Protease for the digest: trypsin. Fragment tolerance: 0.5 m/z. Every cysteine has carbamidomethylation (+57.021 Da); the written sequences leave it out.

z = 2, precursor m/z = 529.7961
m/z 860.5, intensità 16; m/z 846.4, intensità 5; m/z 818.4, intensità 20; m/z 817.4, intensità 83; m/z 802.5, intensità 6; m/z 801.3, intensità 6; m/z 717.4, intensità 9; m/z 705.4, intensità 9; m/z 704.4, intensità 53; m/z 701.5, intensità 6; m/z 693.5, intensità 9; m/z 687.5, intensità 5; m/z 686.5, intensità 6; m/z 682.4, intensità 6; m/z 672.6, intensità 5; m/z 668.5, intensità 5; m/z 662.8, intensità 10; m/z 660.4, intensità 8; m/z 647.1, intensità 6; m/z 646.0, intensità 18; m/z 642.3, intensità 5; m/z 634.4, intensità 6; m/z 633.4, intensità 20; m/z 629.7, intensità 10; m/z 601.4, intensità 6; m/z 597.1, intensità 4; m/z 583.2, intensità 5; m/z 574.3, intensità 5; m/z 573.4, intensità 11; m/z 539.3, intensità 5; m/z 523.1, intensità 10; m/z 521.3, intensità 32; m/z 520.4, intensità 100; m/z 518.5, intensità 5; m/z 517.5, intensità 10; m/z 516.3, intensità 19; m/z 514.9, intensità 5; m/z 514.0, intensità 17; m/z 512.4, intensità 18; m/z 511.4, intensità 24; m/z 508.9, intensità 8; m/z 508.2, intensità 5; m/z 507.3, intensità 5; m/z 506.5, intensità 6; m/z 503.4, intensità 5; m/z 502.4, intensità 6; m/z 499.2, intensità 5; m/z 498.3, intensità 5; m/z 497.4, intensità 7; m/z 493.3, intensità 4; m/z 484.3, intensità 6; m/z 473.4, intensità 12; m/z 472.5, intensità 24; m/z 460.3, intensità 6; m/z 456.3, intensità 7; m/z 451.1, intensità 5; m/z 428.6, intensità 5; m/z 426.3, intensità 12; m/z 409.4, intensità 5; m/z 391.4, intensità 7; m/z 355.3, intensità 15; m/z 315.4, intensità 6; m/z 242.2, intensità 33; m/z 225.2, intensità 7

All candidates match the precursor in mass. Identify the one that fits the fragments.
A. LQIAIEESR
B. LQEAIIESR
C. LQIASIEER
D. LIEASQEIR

LQIAIEESR, candidate A. Matched fragment ions of the b and y series: 12 for A, 6 for B, 8 for C and 3 for D.

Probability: 99%
Peak identities: 225.2 b2-NH3 | 242.2 b2 | 355.3 b3 | 391.4 y3 | 426.3 b4 | 511.4 a5 | 520.4 y4 | 633.4 y5 | 634.4 y5 iso1 | 668.5 b6 | 704.4 y6 | 705.4 y6 iso1 | 817.4 y7 | 818.4 y7 iso1